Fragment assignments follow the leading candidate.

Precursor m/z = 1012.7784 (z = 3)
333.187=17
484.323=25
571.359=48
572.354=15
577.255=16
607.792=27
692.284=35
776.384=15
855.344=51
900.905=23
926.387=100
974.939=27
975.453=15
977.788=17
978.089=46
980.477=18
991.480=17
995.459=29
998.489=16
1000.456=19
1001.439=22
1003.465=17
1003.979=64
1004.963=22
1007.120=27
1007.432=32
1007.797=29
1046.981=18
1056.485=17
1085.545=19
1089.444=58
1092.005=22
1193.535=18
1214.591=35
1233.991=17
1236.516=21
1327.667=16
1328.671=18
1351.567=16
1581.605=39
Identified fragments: 333.187: y(3); 577.255: y(5); 692.284: y(6); 855.344: y(7); 926.387: y(8); 1089.444: y(9); 1236.516: y(10); 1351.567: y(11); 1581.605: y(13); 484.323: b(4); 571.359: b(5); 1085.545: b(9); 1214.591: b(10); 607.792: b(10)²⁺; 1327.667: b(11); 900.905: b(15)²⁺; 1046.981: b(17)-H2O²⁺; 1007.120: parent-NH3³⁺; 1328.671: b(11)+i
Top hit: RLTLSPC[Carbamidomethyl]EQELQDDDFYAYDEDGTR
Match confidence: confident
Not ruled out: none found
Formula: C128H190N34O50S
Monoisotopic mass: 3035.3091 Da
Precursor error: +1.4 ppm
Share of listed intensity explained: 55%
Backbone bonds with an ion: 14 of 24
Order not shown by the fragments: R1-L4, P6-Q9, E21-D22, G23-R25

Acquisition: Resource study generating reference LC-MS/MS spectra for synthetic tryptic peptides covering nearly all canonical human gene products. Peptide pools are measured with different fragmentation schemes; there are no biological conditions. Precursor fragmentation: HCD. Source: synthetic peptides.